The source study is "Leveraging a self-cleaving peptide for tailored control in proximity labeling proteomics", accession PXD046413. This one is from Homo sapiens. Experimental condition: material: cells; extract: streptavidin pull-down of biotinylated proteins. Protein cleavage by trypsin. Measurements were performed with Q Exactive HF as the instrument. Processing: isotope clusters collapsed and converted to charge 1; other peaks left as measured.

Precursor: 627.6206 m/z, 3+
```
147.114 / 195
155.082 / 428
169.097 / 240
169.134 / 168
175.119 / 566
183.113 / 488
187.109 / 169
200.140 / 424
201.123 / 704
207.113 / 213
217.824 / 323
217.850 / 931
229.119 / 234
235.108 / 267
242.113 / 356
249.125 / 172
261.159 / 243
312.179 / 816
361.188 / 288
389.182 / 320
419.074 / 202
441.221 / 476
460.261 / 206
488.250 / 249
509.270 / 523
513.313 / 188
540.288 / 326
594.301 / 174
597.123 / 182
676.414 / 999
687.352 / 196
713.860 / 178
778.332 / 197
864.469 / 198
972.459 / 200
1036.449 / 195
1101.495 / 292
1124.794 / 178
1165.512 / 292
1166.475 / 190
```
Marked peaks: 175.119 (y1), 312.179 (y2), 441.221 (y3), 540.288 (y4), 687.352 (y5), 1036.449 (y8), 1165.512 (y9), 778.332 (y13++), 229.119 (b2), 972.459 (y8-CH4SO), 1101.495 (y9-CH4SO), 201.123 (a2), 242.113 (PGS internal), 389.182 (PGSF internal), 488.250 (PGSFV internal)
First choice: LDPGSFVESDM(+15.99)FVEHR, probability 99%
PTMs: oxidation on M11
Cleavages seen: 9 of 15
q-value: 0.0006
Taxon: Homo sapiens
Cleavage: one end was not made by the enzyme
Order taken from the database: L1-D2, G4-V7, S9-M11